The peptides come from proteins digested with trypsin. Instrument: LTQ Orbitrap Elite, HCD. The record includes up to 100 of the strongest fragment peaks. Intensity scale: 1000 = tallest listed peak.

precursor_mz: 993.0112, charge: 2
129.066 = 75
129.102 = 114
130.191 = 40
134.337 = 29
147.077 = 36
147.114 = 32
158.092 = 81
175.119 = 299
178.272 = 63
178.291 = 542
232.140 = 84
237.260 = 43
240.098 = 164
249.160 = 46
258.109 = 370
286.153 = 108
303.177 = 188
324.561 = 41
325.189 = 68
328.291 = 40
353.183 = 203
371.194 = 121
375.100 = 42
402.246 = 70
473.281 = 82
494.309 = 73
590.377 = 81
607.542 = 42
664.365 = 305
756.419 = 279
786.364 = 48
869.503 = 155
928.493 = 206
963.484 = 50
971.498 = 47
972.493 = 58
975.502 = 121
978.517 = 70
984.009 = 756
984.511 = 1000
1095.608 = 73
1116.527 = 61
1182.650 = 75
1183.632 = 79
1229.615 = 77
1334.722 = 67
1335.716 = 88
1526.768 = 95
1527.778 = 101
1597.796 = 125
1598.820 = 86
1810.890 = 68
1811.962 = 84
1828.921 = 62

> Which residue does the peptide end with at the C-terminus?
Arginine, R.

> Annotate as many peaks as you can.
175.119 y1 +R
232.140 y2 +G
303.177 y3 +A
402.246 y4 +V
473.281 y5 +A
756.419 y7 +PW
869.503 y8 +L
664.365 y12²⁺
928.493 y17²⁺
258.109 b2 +EQ
371.194 b3 +I
786.364 b7
1116.527 b10 +SSR
1229.615 b11 +L
158.092 y1-NH3
286.153 y3-NH3
1095.608 y10-NH3
1182.650 y11-NH3
1526.768 y14-NH3
1597.796 y15-NH3
240.098 b2-H2O
353.183 b3-H2O
984.009 prec-H2O²⁺
984.511 prec-NH3²⁺
129.066 int AG
1527.778 y14-NH3 iso1

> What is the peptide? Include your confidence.
1. EQIASEQSSRLPWAVAGR (confidence 99%)

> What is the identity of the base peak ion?
m/z 984.511 is labelled prec-NH3²⁺, which refers to the whole peptide after loss of ammonia.

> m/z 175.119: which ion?
The peak at m/z 175.119 is assigned to y1, which represents the last residue (R), charge 1+.

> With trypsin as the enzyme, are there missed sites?
1, C-terminal to R10.